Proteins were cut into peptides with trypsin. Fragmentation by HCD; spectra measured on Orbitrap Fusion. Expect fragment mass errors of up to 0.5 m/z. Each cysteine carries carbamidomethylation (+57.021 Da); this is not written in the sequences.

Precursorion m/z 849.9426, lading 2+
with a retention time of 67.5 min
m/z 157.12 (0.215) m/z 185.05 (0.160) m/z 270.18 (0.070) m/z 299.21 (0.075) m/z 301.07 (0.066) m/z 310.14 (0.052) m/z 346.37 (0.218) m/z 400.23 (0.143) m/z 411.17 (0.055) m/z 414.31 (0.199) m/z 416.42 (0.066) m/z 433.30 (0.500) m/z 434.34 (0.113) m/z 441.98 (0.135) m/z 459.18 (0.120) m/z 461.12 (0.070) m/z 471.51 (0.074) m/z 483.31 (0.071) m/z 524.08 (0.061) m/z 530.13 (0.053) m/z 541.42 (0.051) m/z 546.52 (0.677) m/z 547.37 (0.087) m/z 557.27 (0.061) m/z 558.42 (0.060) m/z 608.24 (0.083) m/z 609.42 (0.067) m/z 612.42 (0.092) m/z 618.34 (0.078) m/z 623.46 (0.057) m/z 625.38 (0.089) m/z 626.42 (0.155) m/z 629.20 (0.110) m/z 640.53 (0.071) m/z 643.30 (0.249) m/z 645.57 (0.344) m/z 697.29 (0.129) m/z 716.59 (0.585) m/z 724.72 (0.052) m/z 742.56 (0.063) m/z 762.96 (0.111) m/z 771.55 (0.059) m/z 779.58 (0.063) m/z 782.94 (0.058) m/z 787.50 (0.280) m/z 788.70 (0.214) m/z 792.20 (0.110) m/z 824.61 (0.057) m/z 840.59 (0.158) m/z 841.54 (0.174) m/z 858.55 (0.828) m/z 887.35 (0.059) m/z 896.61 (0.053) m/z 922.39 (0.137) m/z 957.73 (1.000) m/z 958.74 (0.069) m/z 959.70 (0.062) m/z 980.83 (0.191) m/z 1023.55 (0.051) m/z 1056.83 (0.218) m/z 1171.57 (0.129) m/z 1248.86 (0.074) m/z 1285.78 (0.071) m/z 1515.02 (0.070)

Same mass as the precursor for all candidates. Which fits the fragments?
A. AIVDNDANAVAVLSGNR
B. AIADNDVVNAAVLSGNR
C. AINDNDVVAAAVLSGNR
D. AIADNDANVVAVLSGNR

C
b and y ions matched in the spectrum: 7 for A, 9 for B, 18 for C and 8 for D.

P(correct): 99%
Peak labels:
346.37: y3
433.30: y4
546.52: y5
645.57: y6
716.59: y7
787.50: y8
858.55: y9
957.73: y10
1056.83: y11
1171.57: y12
1285.78: y13
1515.02: y15
185.05: b2
299.21: b3
414.31: b4
643.30: b6
742.56: b7
416.42: y4-17
840.59: y9-18
625.38: b6-18
626.42: b6-17
824.61: b8-17
1248.86: b13-18
157.12: a2 or y1-18
434.34: y4 M+1
547.37: y5 M+1
958.74: y10 M+1